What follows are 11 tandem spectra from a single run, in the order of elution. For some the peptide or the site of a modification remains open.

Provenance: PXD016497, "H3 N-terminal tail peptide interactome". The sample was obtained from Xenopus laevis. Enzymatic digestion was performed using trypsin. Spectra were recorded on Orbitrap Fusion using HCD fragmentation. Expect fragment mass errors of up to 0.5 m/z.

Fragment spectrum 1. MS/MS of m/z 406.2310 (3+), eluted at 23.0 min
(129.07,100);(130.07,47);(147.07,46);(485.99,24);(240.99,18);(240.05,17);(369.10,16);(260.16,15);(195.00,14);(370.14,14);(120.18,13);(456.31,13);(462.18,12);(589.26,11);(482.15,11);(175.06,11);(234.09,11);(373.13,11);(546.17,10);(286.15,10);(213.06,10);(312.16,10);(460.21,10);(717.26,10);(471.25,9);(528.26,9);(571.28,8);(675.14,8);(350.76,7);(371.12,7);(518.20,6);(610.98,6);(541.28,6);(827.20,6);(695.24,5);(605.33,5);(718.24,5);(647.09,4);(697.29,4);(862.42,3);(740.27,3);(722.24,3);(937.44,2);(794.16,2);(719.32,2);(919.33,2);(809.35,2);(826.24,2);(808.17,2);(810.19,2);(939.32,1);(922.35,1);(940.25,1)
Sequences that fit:
- QEEIKESLIK [secure]
Modifications: none
Monoisotopic mass: 1215.6711 Da
Explained intensity: 50%
Observed mass: 1215.671 Da
Order taken from the database: Q1-I4
Ions assigned: 147.07 = y1; 260.16 = y2; 373.13 = y3; 460.21 = y4; 589.26 = y5; 717.26 = y6; 129.07 = y1-H2O; 571.28 = y5-H2O; 286.15 = y5-H2O²⁺; 240.99 = b2-NH3; 369.10 = b3-H2O; 482.15 = b4-H2O; 740.27 = b6-NH3; 826.24 = b7-H2O; 240.05 = b2-H2O or y6³⁺; 718.24 = y6 M+1

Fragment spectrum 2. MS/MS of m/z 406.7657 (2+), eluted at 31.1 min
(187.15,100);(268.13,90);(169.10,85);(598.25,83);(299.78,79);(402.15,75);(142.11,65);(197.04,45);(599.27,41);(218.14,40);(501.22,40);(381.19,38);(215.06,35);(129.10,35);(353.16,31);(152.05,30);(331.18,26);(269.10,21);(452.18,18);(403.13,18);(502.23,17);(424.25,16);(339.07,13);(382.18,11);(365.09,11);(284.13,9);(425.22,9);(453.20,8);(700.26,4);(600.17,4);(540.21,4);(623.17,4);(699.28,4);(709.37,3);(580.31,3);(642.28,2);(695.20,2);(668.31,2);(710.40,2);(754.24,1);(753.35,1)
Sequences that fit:
- LTPVALAK [secure]
Modifications: none
Monoisotopic mass: 811.5167 Da
Explained intensity: 58%
Observed mass: 811.517 Da
Order taken from the database: A7-K8
Ions assigned: 218.14 = y2; 331.18 = y3; 402.15 = y4; 501.22 = y5; 598.25 = y6; 299.78 = y6²⁺; 699.28 = y7; 215.06 = b2; 129.10 = y1-H2O; 580.31 = y6-H2O; 197.04 = b2-H2O; 187.15 = a2; 284.13 = a3; 403.13 = y4 M+1; 502.23 = y5 M+1; 599.27 = y6 M+1

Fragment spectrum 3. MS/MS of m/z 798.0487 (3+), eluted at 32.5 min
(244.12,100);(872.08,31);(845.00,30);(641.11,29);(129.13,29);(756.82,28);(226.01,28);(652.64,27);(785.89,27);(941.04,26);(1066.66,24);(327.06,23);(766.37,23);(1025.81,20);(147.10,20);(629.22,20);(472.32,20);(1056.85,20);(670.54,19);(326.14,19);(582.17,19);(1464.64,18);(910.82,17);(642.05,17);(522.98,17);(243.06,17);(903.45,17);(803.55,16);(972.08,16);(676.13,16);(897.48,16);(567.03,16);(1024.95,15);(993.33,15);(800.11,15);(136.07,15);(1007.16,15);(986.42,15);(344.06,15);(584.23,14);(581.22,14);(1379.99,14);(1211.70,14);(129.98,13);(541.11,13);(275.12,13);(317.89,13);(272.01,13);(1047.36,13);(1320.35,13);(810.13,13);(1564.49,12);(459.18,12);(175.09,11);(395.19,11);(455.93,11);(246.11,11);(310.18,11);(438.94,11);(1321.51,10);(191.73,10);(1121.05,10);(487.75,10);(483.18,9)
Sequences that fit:
- QNTPASMVVNNNIHSGGPSQDPK [probable]
Modifications: none
Monoisotopic mass: 2391.1237 Da
Explained intensity: 35%
Observed mass: 2391.124 Da
Order taken from the database: Q1-N2, P4-A5, M7-V9, N11-H14, S15-D21
Ions assigned: 147.10 = y1; 244.12 = y2; 872.08 = y9; 676.13 = y13²⁺; 1464.64 = y14; 897.48 = y17²⁺; 941.04 = y18²⁺; 1024.95 = y20²⁺; 243.06 = b2; 344.06 = b3; 129.13 = y1-H2O; 326.14 = b3-H2O; 327.06 = b3-NH3; 581.22 = b6-H2O; 582.17 = b6-NH3; 226.01 = b2-NH3 or y2-H2O

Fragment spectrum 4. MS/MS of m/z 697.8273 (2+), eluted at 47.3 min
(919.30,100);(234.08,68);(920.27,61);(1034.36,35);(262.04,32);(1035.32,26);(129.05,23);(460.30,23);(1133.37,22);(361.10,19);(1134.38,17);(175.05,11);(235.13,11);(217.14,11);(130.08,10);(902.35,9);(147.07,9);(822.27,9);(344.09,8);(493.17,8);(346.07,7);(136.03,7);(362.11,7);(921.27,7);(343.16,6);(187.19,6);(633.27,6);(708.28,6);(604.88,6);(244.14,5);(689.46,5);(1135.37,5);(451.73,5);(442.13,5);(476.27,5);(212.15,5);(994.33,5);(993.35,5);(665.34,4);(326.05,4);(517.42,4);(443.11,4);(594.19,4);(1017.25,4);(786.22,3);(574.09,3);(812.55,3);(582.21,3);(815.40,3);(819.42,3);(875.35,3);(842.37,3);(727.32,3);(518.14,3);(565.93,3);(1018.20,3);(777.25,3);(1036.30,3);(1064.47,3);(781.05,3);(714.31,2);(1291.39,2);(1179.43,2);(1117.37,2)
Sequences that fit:
- NFVDPNNTFGNR [secure]
Modifications: none
Monoisotopic mass: 1393.6375 Da
Explained intensity: 70%
Observed mass: 1393.640 Da
Order taken from the database: N1-F2, G10-N11
Ions assigned: 175.05 = y1; 346.07 = y3; 493.17 = y4; 594.19 = y5; 708.28 = y6; 822.27 = y7; 919.30 = y8; 460.30 = y8²⁺; 1034.36 = y9; 1133.37 = y10; 262.04 = b2; 361.10 = b3; 902.35 = b8; 1017.25 = y9-NH3; 244.14 = b2-H2O; 343.16 = b3-H2O; 344.09 = b3-NH3; 234.08 = a2; 362.11 = b3 M+1; 920.27 = y8 M+1; 1018.20 = y9-NH3 M+1; 1035.32 = y9 M+1; 1134.38 = y10 M+1

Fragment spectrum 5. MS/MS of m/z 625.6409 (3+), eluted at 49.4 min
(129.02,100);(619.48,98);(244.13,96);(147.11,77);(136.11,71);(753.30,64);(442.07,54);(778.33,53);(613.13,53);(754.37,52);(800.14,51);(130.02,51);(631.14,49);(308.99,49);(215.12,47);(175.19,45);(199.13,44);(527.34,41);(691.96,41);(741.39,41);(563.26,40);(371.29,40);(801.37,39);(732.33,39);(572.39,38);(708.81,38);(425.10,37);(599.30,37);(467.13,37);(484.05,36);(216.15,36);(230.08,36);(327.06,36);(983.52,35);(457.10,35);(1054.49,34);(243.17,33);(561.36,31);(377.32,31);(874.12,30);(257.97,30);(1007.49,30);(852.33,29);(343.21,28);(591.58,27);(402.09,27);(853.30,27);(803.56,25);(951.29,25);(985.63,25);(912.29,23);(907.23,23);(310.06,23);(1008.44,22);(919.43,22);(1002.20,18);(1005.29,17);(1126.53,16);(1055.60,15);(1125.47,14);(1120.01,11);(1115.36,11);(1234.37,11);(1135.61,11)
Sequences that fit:
- QSQDYQAAMVHDGLAIK [secure]
Modifications: none
Monoisotopic mass: 1873.8992 Da
Explained intensity: 24%
Observed mass: 1873.901 Da
Order taken from the database: S2-D4, Y5-Q6, H11-I16
Ions assigned: 147.11 = y1; 753.30 = y7; 377.32 = y7²⁺; 852.33 = y8; 983.52 = y9; 1054.49 = y10; 1125.47 = y11; 563.26 = y11²⁺; 708.81 = y13²⁺; 874.12 = y16²⁺; 129.02 = y1-H2O; 136.11 = immonium Y; 1055.60 = y10 M+1

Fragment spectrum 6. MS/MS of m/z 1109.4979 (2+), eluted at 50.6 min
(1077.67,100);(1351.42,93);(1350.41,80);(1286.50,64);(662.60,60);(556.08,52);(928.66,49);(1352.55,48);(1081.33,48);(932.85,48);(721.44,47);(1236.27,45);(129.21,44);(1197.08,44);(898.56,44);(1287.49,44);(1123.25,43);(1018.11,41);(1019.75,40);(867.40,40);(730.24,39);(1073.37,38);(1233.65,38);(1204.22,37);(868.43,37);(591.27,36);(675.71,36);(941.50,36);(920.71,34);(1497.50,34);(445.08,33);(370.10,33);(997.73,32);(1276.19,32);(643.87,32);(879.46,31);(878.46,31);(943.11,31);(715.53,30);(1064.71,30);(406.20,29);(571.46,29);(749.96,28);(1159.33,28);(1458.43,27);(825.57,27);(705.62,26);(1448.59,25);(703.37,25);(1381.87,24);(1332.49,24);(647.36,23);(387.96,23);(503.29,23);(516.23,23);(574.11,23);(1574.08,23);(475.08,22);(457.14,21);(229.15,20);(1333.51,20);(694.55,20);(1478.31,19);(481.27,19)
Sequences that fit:
- FSVEEEFPDLSAHNNHM[Oxidation]AK [probable]
Modifications: oxidation on M17
Monoisotopic mass: 2216.9797 Da
Explained intensity: 27%
Observed mass: 2216.981 Da
Order taken from the database: F1-V3, P8-A12, N14-K19
Ions assigned: 730.24 = y6; 867.40 = y7; 1350.41 = y12; 675.71 = y12²⁺; 1497.50 = y13; 878.46 = y15²⁺; 943.11 = y16²⁺; 721.44 = b6; 1351.42 = b12; 129.21 = y1-H2O; 1332.49 = y12-H2O; 445.08 = b4-H2O; 574.11 = b5-H2O; 703.37 = b6-H2O; 1352.55 = b12 M+1

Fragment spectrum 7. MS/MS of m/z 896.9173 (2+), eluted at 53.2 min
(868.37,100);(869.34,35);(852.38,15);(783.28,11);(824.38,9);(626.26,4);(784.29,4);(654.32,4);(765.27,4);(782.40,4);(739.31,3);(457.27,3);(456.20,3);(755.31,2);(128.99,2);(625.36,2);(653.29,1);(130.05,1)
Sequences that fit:
- KFGYVDFSSEEEVEK [uncertain]
Observed mass: 1791.820 Da
Ions assigned: nothing assigned

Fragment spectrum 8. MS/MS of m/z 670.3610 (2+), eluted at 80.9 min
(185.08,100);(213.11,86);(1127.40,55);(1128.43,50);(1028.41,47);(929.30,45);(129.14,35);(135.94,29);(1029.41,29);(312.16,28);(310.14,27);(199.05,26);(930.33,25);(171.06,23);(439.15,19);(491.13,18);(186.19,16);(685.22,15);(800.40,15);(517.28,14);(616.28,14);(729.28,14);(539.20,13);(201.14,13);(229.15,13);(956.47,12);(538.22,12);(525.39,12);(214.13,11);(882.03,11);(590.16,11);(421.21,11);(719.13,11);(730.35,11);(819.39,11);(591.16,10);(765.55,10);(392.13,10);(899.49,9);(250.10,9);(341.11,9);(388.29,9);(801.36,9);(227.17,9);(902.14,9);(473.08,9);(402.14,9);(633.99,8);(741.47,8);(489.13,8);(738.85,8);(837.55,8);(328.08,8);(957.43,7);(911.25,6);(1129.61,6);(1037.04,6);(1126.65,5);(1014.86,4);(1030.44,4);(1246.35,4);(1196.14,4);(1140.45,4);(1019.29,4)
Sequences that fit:
- LVVVEDFVEYK [secure]
Modifications: none
Monoisotopic mass: 1338.7071 Da
Explained intensity: 55%
Observed mass: 1338.707 Da
Order taken from the database: L1-V2, Y10-K11
Ions assigned: 310.14 = y2; 439.15 = y3; 538.22 = y4; 685.22 = y5; 800.40 = y6; 929.30 = y7; 1028.41 = y8; 1127.40 = y9; 213.11 = b2; 312.16 = b3; 1030.44 = b9; 129.14 = y1-H2O; 421.21 = y3-H2O; 911.25 = y7-H2O; 185.08 = a2; 135.94 = immonium Y; 801.36 = y6 M+1; 930.33 = y7 M+1; 1029.41 = y8 M+1

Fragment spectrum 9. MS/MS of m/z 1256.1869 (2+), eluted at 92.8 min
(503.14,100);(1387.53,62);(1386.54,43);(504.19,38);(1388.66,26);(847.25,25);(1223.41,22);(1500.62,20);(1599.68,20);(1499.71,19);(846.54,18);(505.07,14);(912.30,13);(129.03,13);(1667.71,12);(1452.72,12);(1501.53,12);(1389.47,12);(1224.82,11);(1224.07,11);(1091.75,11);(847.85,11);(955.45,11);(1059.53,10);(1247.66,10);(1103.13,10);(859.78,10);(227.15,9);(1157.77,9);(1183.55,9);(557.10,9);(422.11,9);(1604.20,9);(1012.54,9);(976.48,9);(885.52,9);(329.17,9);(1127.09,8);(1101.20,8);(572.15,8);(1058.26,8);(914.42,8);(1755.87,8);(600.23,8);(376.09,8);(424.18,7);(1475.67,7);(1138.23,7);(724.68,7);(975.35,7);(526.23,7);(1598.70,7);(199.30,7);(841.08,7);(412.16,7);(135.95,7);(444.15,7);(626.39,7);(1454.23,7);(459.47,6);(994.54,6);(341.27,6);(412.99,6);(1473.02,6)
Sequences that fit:
- ILLSQTTGVVLPAQDETALTSTPR [probable]
Modifications: none
Monoisotopic mass: 2510.3592 Da
Explained intensity: 18%
Observed mass: 2510.359 Da
Order taken from the database: L3-V9, P12-D15, T17-R24
Ions assigned: 846.54 = y8; 975.35 = y9; 1386.54 = y13; 1499.71 = y14; 1598.70 = y15; 227.15 = b2; 1012.54 = b10; 994.54 = b10-H2O; 199.30 = a2; 885.52 = a9; 1500.62 = y14 M+1

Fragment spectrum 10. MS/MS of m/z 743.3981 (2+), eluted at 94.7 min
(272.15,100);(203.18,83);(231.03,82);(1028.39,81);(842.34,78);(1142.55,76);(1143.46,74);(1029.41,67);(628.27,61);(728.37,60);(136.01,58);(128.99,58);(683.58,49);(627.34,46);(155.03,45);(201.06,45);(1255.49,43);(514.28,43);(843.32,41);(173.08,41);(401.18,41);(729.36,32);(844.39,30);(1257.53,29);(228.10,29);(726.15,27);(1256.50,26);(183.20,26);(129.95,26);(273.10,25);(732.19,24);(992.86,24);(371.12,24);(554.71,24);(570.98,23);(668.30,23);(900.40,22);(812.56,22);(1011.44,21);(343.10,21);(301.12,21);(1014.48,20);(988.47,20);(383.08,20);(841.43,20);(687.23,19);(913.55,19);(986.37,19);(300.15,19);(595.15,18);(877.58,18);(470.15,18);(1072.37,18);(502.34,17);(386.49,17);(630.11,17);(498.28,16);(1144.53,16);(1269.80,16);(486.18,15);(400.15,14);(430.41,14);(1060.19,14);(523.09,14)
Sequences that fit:
- VMLNWNTLIEPR [secure]
Modifications: none
Monoisotopic mass: 1484.7810 Da
Explained intensity: 47%
Observed mass: 1484.782 Da
Order taken from the database: V1-M2, P11-R12
Ions assigned: 272.15 = y2; 401.18 = y3; 514.28 = y4; 627.34 = y5; 728.37 = y6; 842.34 = y7; 1028.39 = y8; 1142.55 = y9; 1255.49 = y10; 628.27 = y10²⁺; 231.03 = b2; 383.08 = y3-H2O; 1011.44 = y8-NH3; 841.43 = b7-H2O; 203.18 = a2; 729.36 = y6 M+1; 843.32 = y7 M+1; 1029.41 = y8 M+1; 1256.50 = y10 M+1

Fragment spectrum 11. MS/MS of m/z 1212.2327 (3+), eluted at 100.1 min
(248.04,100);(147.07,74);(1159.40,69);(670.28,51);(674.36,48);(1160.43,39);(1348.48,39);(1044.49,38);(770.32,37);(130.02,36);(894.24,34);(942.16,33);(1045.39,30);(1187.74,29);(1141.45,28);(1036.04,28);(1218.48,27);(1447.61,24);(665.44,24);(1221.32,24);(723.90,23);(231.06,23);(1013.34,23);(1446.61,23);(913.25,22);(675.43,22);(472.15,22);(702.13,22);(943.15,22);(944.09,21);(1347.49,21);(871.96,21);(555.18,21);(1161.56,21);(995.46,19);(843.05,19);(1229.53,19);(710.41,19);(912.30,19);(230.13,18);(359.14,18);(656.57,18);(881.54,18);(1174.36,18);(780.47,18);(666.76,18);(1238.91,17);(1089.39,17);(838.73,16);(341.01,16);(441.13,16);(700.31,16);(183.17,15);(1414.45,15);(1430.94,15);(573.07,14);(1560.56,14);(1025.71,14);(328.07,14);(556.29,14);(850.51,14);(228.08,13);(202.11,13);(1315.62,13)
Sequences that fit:
- VGGNRQSAGDFEEVLNSAANASATEPLTENDLETQ [probable]
Modifications: none
Monoisotopic mass: 3633.6667 Da
Explained intensity: 49%
Observed mass: 3633.676 Da
Order taken from the database: V1-N4, R5-A8, G9-F11, N16-A21, S22-T24, P26-E33
Ions assigned: 147.07 = y1; 248.04 = y2; 1159.40 = y10; 328.07 = b4; 770.32 = b8; 1089.39 = b11; 1218.48 = b12; 1347.49 = b13; 674.36 = b13²⁺; 1446.61 = b14; 723.90 = b14²⁺; 780.47 = b15²⁺; 1044.49 = b21²⁺; 1174.36 = b24²⁺; 1238.91 = b25²⁺; 130.02 = y1-NH3; 230.13 = y2-H2O; 231.06 = y2-NH3; 359.14 = y3-H2O; 1141.45 = y10-H2O; 871.96 = b17-H2O²⁺; 1229.53 = b25-H2O²⁺; 472.15 = y4-H2O or b10²⁺; 1160.43 = y10 M+1; 1447.61 = b14 M+1